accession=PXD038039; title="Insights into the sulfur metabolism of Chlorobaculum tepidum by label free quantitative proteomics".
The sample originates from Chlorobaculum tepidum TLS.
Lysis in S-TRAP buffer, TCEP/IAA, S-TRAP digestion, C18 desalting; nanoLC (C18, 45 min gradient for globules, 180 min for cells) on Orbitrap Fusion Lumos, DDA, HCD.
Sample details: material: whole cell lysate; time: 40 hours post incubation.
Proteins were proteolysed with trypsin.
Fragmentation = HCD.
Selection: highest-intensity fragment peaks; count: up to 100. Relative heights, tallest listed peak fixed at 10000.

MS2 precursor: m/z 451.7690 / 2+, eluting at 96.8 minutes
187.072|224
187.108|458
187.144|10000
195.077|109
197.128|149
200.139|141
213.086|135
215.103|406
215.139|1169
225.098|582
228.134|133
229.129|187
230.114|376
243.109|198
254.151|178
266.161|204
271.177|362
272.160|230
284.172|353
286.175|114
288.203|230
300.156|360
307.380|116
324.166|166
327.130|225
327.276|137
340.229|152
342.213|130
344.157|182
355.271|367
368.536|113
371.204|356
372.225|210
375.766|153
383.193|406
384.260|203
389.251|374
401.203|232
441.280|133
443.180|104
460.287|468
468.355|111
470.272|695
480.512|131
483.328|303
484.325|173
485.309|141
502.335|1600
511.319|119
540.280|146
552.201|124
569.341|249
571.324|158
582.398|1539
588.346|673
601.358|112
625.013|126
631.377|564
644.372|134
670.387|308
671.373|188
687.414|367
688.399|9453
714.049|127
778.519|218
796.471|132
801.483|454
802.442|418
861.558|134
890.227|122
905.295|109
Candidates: {"TLGELTLR": 0.99}
PTMs: none
Theoretical neutral mass: 901.5233 Da
Intensity explained: 68%
Backbone bonds with an ion: 6 of 7
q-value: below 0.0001
From protein: Phosphomethylpyrimidine synthase (thiC, Q8KCH9)
Residues the ladder does not order: L7-R8
Explained peaks: internal GE at 187.072; a2+ at 187.144; b2-H2O+ at 197.128; b2+ at 215.139; b3-H2O+ at 254.151; y2-NH3+ at 271.177; b3+ at 272.160; y2+ at 288.203; internal LGE at 300.156; y3-NH3+ at 372.225; b4-H2O+ at 383.193; y3+ at 389.251; b4+ at 401.203; y4-H2O+ at 484.325; y4-NH3+ at 485.309; y4+ at 502.335; y5+ at 631.377; y6-H2O+ at 670.387; y6-NH3+ at 671.373; y6+ at 688.399; y7+ at 801.483